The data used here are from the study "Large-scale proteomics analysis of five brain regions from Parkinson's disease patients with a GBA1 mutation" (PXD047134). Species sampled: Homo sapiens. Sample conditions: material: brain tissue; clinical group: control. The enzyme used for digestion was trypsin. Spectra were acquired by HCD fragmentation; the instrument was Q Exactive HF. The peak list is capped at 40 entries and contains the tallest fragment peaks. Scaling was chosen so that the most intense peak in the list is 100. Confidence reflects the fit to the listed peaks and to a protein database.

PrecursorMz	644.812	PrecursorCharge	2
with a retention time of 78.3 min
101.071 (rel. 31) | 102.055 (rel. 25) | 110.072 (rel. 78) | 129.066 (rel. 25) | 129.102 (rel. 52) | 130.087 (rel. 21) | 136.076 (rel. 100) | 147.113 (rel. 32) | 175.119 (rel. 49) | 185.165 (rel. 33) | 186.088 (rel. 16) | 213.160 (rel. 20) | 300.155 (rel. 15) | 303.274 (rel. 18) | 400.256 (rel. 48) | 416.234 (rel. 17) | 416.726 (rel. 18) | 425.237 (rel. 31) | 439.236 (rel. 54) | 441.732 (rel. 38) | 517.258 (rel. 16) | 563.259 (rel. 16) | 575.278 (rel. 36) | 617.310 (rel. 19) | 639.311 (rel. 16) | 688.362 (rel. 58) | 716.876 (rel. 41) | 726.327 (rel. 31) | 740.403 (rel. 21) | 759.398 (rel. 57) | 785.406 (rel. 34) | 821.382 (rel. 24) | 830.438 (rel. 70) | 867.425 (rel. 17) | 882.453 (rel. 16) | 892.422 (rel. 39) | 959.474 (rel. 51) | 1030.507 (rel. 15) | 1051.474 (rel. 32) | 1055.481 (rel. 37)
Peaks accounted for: y1 +R at 175.119 | y5 at 575.278 | y6 +L at 688.362 | y7 +A at 759.398 | y8 +A at 830.438 | y9 +E at 959.474 | y10 +A at 1030.507 | internal GGA at 186.088 | imm. E at 102.055
Sequence: GSGGAEAALEEAAR
Posterior probability: 0.99
Other contenders: n/a
Mods: none | Monoisotopic mass: 1287.6055 Da | Intensity explained: 28% | Taxon: Homo sapiens | Measured neutral mass: 1287.609 Da